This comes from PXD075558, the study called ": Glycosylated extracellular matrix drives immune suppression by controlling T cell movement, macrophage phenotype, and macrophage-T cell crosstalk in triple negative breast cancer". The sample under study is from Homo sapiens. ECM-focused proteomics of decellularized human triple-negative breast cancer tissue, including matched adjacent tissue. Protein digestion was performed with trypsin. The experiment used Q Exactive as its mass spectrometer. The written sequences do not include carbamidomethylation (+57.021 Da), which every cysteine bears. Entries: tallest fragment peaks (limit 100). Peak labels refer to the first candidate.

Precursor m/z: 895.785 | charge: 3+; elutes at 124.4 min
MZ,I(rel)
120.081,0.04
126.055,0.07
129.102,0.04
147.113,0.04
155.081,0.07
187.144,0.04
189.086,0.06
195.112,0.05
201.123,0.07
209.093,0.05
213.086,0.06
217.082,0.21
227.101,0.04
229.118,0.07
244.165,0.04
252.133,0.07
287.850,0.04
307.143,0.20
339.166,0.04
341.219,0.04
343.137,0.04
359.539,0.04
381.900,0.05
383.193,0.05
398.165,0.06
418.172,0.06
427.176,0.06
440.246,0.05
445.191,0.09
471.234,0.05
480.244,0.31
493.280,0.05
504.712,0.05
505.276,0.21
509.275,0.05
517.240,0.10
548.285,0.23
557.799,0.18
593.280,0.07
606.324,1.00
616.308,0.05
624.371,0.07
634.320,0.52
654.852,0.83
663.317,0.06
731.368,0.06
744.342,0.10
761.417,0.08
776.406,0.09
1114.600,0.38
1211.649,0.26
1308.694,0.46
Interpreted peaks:
y1-H2O: 129.102
y1: 147.113
int PG: 155.081
a2: 189.086
int PP: 195.112
int LD-CO: 201.123
int EP-H2O: 209.093
b2: 217.082
int EP: 227.101
int LD: 229.118
int PGP: 252.133
y2: 307.143
int PGVE: 383.193
y3-NH3: 418.172
b4-H2O: 427.176
b4: 445.191
int PPGVE: 480.244
int PGPPGV: 505.276
y8++: 509.275
y4: 548.285
y9++: 557.799
y10++: 606.324
y11++: 654.852
y5: 663.317
b7: 744.342
y6: 776.406
y9: 1114.600
y10: 1211.649
y11: 1308.694
Proposed peptide: SELDLGEPGPPGVEPPPQLLDIQCK
Assignment confidence: almost certain
Molecular formula: C118H189N29O40S
Calculated mass: 2684.3367 Da
Matched intensity: 76%
Bond coverage: 12 of 24
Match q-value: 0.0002
Source protein: Zinc finger protein 318 (ZNF318, Q5VUA4)
Location: 1717-1741
Neutral mass: 2684.333 Da
Residues whose order the peaks leave open: S1-E2, L3-D4, L5-E7, P8-E14, Q18-L19, I22-Q23